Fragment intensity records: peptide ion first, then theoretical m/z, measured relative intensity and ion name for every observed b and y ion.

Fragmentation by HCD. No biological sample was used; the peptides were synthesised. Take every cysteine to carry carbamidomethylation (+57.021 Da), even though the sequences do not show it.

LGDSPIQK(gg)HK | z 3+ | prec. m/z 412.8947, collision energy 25
  147.113:30 = y1
  171.113:60 = b2
  284.172:40 = y2
  286.140:20 = b3
  373.172:10 = b4
  384.230:10 = y5++
  432.756:330 = y6++
  470.225:30 = b5
  476.272:350 = y7++
  526.310:70 = y3
  533.786:230 = y8++
  562.296:1000 = y9++
  654.368:90 = y4
  767.452:40 = y5
  864.505:80 = y6
  951.537:10 = y7

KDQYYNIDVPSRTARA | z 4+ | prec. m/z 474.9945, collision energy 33
  244.129:80 = b2
  253.480:30 = y7+++
  331.191:20 = y6++
  372.188:90 = b3
  379.717:650 = y7++
  418.241:20 = y4
  429.251:1000 = y8++
  486.765:940 = y9++
  535.251:280 = b4
  543.307:250 = y10++
  600.328:320 = y11++
  681.860:20 = y12++
  698.314:80 = b5
  758.427:10 = y7
  812.357:90 = b6

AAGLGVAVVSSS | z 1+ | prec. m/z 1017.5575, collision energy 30
  143.081:10 = b2
  193.082:40 = y2
  200.103:100 = b3
  280.114:70 = y3
  313.187:180 = b4
  370.208:320 = b5
  379.182:60 = y4
  469.277:880 = b6
  478.251:30 = y5
  540.314:1000 = b7
  549.288:40 = y6
  639.382:830 = b8
  738.451:150 = b9
  825.483:40 = b10

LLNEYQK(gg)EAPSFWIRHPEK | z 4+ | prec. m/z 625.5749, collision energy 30
  147.113:120 = y1
  187.108:50 = y3++
  227.175:330 = b2
  276.155:30 = y2
  341.218:100 = b3
  373.208:370 = y3
  432.900:50 = y10+++
  470.261:100 = b4
  483.269:30 = y7++
  510.267:80 = y4
  556.804:50 = y8++
  580.306:120 = y13+++
  600.320:80 = y9++
  622.992:40 = y14+++
  633.324:40 = b5
  648.846:1000 = y10++
  666.368:110 = y5
  677.346:290 = y15+++
  684.365:520 = y11++
  720.360:210 = y16+++
  748.886:730 = y12++
  758.375:510 = y17+++
  761.383:50 = b6
  779.452:100 = y6
  796.069:200 = y18+++
  869.955:490 = y13++
  933.984:210 = y14++
  965.532:120 = y7
  995.513:40 = b15++
  1015.516:330 = y15++
  1080.037:80 = y16++
  1112.600:40 = y8
  1199.632:40 = y9
  1296.685:60 = y10
  1367.722:30 = y11

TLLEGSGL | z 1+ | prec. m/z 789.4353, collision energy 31
  132.102:70 = y1
  189.123:180 = y2
  215.139:1000 = b2
  276.155:130 = y3
  328.223:450 = b3
  333.177:140 = y4
  457.266:130 = b4
  462.219:170 = y5
  575.304:270 = y6
  658.341:80 = b7

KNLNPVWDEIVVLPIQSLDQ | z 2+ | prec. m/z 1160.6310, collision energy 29
  147.076:190 = y1
  262.103:130 = y2
  375.187:40 = y3
  462.219:70 = y4
  470.272:50 = b4
  590.278:250 = y5
  654.851:30 = b11++
  666.393:80 = b6
  704.385:90 = b12++
  760.927:40 = b13++
  800.415:1000 = y7
  809.454:30 = b14++
  852.473:70 = b7
  913.499:370 = y8
  967.500:60 = b8
  1012.567:50 = y9
  1096.542:70 = b9
  1209.626:120 = b10
  1308.695:140 = b11
  1407.763:190 = b12
  1520.847:210 = b13

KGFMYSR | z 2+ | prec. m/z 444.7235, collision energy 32
  175.119:240 = y1
  186.124:30 = b2
  262.151:40 = y2
  333.192:10 = b3
  425.214:110 = y3
  556.255:190 = y4
  703.323:250 = y5
  760.345:1000 = y6

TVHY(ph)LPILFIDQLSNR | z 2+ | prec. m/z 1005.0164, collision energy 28
  175.119:30 = y1
  338.182:270 = b3
  376.194:40 = y3
  489.278:30 = y4
  581.212:640 = b4
  617.337:190 = y5
  694.296:690 = b5
  732.363:80 = y6
  791.349:30 = b6
  817.423:10 = b13++
  845.448:110 = y7
  904.433:100 = b7
  904.958:390 = y14++
  954.493:20 = y15++
  992.516:200 = y8
  1017.517:70 = b8
  1105.600:160 = y9
  1164.585:50 = b9
  1218.684:40 = y10
  1277.669:40 = b10
  1315.737:1000 = y11
  1392.696:20 = b11
  1428.821:240 = y12
  1671.851:100 = y13

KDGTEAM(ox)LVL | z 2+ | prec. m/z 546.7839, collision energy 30
  132.102:240 = y1
  231.170:270 = y2
  301.643:30 = b6++
  375.160:660 = b7++
  402.198:20 = b4
  431.702:130 = b8++
  481.237:20 = b9++
  531.241:30 = b5
  602.278:140 = b6
  749.313:850 = b7
  862.398:1000 = b8
  961.466:220 = b9